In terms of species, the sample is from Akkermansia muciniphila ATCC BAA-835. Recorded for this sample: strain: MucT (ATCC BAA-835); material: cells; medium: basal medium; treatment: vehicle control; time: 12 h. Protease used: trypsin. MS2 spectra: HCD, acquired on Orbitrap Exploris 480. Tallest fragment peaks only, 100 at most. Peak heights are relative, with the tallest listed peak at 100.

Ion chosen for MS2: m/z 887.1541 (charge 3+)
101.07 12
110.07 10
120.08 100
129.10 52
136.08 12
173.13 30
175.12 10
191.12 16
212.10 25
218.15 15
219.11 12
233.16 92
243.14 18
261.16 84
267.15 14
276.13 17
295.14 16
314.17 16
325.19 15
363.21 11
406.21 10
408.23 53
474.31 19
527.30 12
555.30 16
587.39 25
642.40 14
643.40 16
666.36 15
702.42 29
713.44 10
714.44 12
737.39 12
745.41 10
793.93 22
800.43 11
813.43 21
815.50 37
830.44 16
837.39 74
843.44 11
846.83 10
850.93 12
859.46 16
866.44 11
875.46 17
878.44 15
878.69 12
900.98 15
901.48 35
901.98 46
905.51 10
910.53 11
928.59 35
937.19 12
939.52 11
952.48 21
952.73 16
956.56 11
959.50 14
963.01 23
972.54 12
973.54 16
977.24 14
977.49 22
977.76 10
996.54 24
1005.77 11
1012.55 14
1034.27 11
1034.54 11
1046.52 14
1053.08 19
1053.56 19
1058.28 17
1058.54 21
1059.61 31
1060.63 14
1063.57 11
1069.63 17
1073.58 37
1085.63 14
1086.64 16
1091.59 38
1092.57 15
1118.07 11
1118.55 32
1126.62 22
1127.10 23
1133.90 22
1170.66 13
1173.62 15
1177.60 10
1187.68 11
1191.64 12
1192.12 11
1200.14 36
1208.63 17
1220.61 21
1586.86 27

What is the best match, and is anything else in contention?
FLFFLNKYPSNTQMLLDLKQKA
Posterior probability: 99%

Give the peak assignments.
y2: 218.15
y4: 474.31
y5: 587.39
y6: 702.42
y7: 815.50
y8: 928.59
y9: 1059.61
y10: 1187.68
y13++: 745.41
y14: 1586.86
y14++: 793.93
y15++: 875.46
y16++: 939.52
y17++: 996.54
y18++: 1053.08
y19++: 1126.62
y20++: 1200.14
b2: 261.16
b3: 408.23
b4: 555.30
b7: 910.53
b8: 1073.58
b9: 1170.66
b14++: 866.44
y20-NH3++: 1191.64
a2: 233.16
a4: 527.30
internal-NKY: 406.21
immonium Q: 101.07
immonium F: 120.08
immonium Y: 136.08